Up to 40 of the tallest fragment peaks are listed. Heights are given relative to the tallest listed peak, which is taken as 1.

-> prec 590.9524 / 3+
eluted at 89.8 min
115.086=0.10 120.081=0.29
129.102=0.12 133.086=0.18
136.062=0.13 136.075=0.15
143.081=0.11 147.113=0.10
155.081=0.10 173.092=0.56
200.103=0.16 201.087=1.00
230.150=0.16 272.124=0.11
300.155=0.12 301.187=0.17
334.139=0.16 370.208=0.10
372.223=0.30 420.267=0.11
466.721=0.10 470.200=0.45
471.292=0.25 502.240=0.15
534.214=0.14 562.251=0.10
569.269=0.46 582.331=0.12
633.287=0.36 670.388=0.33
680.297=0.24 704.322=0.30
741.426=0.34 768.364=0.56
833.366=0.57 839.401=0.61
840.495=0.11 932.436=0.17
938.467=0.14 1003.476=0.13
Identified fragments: y1 (147.113), y4 (470.200), y5 (569.269), y7 (768.364), y8 (839.401), y9 (938.467), b2 (201.087), b3 (300.155), b5 (562.251), b6 (633.287), b7 (704.322), b8 (833.366), b9 (932.436), b10 (1003.476), y1-H2O (129.102), y2-H3PO4 (230.150), y3-H3PO4 (301.187), y4-H3PO4 (372.223), y5-H3PO4 (471.292), y6-NH3 (680.297), y7-H3PO4 (670.388), y8-H3PO4 (741.426), y9-H3PO4 (840.495), a2 (173.092), internal AA-CO (115.086), internal AA (143.081), internal AQ (200.103), internal AAE (272.124), internal DFA (334.139), internal VAAQ (370.208), immonium F (120.081)
Peptide: AEVDFAAEVAAQVAAT[Phospho]K
Assignment confidence: high
Formula: C74H120N19O29P
Precursor error: +6.6 ppm
Intensity explained: 88%
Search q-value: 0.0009
Source protein: Elongation factor Ts (tsf, O82851)
Organism: Pseudomonas aeruginosa
Order not fixed by the main ion series: A1-E2, D4-F5, A11-Q12, A14-T16

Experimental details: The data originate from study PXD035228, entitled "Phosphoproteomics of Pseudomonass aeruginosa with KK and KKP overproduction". Organism(s): Pseudomonas aeruginosa PAO1. The proteins had been digested by trypsin. Fragmentation was carried out by HCD, with Q Exactive HF as the instrument.